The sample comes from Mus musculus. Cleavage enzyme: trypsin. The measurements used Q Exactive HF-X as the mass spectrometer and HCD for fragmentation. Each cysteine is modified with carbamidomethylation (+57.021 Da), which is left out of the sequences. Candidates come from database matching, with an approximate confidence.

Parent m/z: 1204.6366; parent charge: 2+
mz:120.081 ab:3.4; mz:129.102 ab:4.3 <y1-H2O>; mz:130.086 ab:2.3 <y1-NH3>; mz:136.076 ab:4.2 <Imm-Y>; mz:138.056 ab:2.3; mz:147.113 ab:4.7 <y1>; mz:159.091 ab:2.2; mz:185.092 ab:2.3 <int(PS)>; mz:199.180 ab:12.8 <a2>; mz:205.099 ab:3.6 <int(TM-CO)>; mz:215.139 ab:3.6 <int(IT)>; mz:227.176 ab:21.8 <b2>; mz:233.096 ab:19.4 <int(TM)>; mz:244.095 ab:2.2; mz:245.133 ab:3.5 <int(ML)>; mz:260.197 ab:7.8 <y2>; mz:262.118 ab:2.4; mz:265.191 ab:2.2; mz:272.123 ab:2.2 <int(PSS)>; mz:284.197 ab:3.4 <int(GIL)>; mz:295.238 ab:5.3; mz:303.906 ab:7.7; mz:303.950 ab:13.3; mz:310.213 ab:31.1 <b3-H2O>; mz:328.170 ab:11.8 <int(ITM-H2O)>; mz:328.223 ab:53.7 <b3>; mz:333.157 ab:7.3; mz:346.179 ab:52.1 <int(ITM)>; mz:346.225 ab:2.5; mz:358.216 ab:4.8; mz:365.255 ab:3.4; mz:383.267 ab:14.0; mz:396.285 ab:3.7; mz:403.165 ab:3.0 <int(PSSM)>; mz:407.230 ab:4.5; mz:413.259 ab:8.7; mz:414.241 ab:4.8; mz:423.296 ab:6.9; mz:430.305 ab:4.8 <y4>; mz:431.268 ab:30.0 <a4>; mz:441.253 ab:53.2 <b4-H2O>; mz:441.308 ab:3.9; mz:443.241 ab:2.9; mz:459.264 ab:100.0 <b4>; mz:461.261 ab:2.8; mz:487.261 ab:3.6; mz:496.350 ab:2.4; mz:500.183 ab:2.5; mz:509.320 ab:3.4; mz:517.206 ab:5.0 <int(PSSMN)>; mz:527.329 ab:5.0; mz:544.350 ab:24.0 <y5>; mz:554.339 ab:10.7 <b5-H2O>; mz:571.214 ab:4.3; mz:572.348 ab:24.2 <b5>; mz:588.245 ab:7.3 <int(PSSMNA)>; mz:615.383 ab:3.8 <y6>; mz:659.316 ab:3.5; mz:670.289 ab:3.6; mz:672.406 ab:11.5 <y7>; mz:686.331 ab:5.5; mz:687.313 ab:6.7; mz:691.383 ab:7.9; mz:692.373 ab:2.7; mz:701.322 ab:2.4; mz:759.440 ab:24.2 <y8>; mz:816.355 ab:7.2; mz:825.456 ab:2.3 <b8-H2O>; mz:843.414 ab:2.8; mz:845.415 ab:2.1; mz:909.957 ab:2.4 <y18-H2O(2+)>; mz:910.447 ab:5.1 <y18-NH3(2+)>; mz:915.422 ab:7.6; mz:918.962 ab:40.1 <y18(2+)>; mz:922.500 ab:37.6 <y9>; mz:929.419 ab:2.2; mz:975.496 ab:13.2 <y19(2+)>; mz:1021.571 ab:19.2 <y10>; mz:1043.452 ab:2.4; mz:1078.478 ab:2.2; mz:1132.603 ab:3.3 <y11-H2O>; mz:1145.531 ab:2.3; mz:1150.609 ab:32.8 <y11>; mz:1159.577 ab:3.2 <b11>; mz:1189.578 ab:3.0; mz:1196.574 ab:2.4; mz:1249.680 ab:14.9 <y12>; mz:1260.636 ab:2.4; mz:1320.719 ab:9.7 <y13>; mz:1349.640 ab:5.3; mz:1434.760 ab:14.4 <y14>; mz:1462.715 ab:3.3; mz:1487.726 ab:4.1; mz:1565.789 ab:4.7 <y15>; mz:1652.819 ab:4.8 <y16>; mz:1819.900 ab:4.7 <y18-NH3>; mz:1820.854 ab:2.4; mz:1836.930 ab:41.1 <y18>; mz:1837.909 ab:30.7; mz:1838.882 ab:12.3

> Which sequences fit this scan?
IITMLPSSMNAVEVYSGANGILK [99%]

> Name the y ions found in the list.
y1, y2, y4, y5, y6, y7, y8, y9, y10, y11, y12, y13, y14, y15, y16, y18 and y19.